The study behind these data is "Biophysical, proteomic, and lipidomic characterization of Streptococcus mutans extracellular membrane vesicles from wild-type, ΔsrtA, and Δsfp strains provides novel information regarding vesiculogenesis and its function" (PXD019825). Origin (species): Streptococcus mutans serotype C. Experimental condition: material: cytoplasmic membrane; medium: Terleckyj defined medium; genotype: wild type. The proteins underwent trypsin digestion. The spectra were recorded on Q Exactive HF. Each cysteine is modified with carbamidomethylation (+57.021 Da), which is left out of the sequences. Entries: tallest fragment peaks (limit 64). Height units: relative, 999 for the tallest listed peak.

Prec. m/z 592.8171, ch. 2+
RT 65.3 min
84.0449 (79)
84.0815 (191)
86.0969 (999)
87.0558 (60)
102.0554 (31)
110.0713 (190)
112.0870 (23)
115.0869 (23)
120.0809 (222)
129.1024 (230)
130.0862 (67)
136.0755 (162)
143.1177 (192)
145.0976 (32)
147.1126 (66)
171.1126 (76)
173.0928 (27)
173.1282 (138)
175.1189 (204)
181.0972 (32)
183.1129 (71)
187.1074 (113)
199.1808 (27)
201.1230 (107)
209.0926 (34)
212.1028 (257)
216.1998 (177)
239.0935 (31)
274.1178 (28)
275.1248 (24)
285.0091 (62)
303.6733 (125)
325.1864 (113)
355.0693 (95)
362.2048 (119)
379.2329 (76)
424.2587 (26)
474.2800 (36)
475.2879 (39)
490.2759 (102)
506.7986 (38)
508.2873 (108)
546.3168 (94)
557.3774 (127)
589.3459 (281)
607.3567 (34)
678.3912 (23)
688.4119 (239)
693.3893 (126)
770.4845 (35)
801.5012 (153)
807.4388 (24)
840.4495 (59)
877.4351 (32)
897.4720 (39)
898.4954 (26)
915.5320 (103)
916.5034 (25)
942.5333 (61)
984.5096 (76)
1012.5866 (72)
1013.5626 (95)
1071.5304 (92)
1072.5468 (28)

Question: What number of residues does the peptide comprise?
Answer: Residues: 11.

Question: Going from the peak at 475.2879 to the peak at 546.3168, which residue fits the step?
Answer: A gap of 71.0289 fits alanine (A), residue mass 71.0371.

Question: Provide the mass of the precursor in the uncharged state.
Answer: Neutral mass = 2 × (m/z − 1.00728) = 1183.620 Da.

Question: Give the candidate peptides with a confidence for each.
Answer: ISSGFFAINTK
How sure: confident, 99%
Next best: n/a

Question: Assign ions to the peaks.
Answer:
84.0815: imm. K-17
86.0969: imm. L/I
87.0558: imm. N
120.0809: imm. F
129.1024: y1-18
130.0862: y1-17
147.1126: y1
173.1282: a2
183.1129: b2-18
201.1230: b2
362.2048: y3
475.2879: y4
546.3168: y5
693.3893: y6
840.4495: y7
897.4720: y8
984.5096: y9
1071.5304: y10